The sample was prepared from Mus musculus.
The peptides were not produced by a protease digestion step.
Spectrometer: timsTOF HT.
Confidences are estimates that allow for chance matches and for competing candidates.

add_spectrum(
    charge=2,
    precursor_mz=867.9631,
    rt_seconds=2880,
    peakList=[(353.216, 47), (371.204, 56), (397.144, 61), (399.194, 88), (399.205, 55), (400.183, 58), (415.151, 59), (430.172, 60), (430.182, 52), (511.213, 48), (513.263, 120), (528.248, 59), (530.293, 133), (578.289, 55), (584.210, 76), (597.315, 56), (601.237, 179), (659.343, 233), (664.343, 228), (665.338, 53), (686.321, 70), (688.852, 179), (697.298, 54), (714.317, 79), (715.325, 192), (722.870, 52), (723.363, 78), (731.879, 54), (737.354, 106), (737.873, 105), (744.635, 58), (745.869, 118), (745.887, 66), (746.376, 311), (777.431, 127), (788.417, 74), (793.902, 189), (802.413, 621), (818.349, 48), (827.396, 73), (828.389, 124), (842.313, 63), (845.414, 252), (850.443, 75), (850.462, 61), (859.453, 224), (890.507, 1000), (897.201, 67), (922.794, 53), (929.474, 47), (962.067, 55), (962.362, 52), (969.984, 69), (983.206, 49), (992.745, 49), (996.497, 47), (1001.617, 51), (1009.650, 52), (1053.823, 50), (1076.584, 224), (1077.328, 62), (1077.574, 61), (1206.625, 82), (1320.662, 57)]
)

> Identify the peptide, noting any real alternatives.
1) SATTFRLLWENGNLL, confident

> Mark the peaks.
430.172: WEN internal, 513.263: y5-NH3, 530.293: y5, 659.343: y6, 664.343: b6, 688.852: b12(2+), 737.354: b13-NH3(2+), 745.869: b13(2+), 777.431: b7, 793.902: b14-NH3(2+), 802.413: b14(2+), 827.396: y7-H2O, 828.389: y7-NH3, 845.414: y7, 859.453: parent-NH3(2+), 890.507: b8, 1076.584: b9